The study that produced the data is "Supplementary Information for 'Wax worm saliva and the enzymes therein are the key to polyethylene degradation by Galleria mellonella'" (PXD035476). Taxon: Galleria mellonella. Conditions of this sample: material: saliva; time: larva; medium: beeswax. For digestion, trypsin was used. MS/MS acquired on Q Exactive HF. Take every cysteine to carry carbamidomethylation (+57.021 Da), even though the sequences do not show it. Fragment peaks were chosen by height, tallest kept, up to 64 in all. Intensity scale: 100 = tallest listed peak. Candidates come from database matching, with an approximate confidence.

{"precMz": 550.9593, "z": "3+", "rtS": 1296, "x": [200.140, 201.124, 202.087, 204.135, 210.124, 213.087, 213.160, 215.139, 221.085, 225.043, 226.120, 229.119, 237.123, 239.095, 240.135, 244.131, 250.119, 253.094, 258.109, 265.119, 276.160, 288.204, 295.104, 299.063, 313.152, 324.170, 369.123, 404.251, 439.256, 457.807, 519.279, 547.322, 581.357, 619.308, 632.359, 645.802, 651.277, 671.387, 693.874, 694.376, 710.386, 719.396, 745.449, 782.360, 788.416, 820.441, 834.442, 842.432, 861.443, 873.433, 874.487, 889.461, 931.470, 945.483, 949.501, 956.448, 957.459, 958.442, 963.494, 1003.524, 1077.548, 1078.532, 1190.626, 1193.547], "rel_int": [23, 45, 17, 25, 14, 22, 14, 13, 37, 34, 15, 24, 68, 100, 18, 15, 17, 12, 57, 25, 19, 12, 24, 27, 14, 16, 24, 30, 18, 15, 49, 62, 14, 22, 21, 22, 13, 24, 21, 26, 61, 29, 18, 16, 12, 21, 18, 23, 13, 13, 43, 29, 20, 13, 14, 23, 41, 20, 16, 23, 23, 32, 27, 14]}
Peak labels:
276.160	y_2
404.251	y_3
519.279	y_4
632.359	y_5
719.396	y_6
820.441	y_7
1077.548	y_9
1190.626	y_10
693.874	y_12(2+)
265.119	b_2
931.470	y_8-NH3
237.123	a_2
439.256	int(PVIE)
694.376	y_12(2+)+i
Assignment: YTPVIEQTSLN(+0.98)KEK
Probability: 0.99
Other possibilities: none found
Calculated mass: 1649.8512 Da
Precursor error: +2.9 ppm
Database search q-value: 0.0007
Species: Galleria mellonella
Observed mass: 1649.856 Da